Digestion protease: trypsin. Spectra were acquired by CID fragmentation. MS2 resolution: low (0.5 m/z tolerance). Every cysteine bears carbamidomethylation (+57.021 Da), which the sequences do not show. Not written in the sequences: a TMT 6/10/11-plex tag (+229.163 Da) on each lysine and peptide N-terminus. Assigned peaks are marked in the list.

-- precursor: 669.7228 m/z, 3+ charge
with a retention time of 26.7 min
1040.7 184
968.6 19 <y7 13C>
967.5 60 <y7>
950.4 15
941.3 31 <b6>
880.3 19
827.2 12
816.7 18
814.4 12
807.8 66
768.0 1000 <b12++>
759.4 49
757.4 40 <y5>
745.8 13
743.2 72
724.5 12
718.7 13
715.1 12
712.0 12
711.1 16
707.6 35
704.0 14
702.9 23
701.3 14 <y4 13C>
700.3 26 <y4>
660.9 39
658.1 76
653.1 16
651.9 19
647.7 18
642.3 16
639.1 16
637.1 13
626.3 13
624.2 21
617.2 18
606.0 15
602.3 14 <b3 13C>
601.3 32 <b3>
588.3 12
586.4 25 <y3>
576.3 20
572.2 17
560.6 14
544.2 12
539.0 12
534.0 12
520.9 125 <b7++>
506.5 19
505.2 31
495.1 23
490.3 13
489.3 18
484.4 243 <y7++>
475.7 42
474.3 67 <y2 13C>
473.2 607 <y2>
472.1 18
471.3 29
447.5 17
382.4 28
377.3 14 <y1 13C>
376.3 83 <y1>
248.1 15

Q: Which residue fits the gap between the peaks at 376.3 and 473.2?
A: The observed gap, 96.9, agrees with the residue mass of proline (P), 97.1.

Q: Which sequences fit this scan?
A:
- EELPENVPIGNIPK | 99%

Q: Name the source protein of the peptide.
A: Protocadherin-9 (PCDH9, Q9HC56), residues 32 to 45.

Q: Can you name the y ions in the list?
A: y1, y2, y3, y4, y5 and y7.

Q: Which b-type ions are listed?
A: b3, b6, b7 and b12.